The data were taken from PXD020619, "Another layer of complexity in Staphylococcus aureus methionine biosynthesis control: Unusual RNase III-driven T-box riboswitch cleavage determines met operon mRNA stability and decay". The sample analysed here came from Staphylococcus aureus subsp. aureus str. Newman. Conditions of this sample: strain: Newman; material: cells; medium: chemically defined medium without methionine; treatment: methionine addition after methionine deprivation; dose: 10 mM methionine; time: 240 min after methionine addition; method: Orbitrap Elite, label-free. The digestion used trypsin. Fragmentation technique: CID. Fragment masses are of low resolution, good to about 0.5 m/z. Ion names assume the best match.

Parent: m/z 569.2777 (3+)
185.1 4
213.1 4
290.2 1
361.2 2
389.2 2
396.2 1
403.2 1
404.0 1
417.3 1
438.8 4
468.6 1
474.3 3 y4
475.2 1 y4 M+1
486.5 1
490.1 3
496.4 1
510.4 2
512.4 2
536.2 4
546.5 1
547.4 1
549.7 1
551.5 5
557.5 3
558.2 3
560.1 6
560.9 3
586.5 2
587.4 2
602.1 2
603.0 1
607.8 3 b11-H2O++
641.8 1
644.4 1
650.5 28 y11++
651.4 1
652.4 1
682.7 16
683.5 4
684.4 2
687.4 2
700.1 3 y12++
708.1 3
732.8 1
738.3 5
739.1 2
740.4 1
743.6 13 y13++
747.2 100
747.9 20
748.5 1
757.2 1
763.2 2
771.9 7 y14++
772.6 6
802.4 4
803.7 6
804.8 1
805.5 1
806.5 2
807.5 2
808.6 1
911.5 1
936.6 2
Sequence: YGSVPH(cam)C(cam)GFGLGLER (70%)
Precursor neutral mass: 1704.811 Da